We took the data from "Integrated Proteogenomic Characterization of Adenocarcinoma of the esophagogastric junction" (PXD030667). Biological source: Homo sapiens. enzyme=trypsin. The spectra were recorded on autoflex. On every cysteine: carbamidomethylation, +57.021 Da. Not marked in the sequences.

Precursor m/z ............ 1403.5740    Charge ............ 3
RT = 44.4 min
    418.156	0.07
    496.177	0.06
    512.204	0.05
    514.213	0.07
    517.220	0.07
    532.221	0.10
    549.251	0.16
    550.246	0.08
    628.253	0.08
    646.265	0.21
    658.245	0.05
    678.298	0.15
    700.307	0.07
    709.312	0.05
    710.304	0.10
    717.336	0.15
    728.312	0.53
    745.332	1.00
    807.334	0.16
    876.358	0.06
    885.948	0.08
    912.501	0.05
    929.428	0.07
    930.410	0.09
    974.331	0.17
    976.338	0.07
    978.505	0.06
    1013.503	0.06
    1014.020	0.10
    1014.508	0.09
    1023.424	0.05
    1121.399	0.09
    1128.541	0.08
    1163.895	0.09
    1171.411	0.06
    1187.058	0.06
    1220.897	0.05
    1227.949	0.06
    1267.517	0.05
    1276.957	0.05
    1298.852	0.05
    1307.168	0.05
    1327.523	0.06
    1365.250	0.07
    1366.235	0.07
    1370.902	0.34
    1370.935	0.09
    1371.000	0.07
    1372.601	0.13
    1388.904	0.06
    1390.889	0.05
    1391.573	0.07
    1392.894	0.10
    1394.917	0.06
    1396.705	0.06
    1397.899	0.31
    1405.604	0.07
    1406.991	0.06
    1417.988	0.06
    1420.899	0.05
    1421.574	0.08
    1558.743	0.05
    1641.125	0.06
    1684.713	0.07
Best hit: VESSENVPSPTHPPVVINAADDDEDDDDQFS(ph)EEGDETK
Est. probability: 0.90
Other possibilities: n/a
Formula: C170H255N44O79P; Precursor mass error: -0.6 ppm; Share of listed intensity explained: 59%; Bonds covered: 12 of 37; Organism: Homo sapiens; Observed mass: 4207.700 Da
Peak identities:
745.332 b7
728.312 b7-NH3
1370.902 prec-H3PO4 3+
1397.899 prec-NH3 3+
646.265 b6
974.331 y8
549.251 y5
807.334 y7
717.336 a7
678.298 y6
532.221 b5
1121.399 y9
1128.541 b22 2+
628.253 b6-H2O
418.156 int. SSEN
929.428 b9
514.213 b5-H2O
1227.949 y22-H3PO4 2+
1013.503 b20 2+
1171.411 y21-H3PO4 2+
876.358 y8-H3PO4
1276.957 y22 2+
1023.424 y9-H3PO4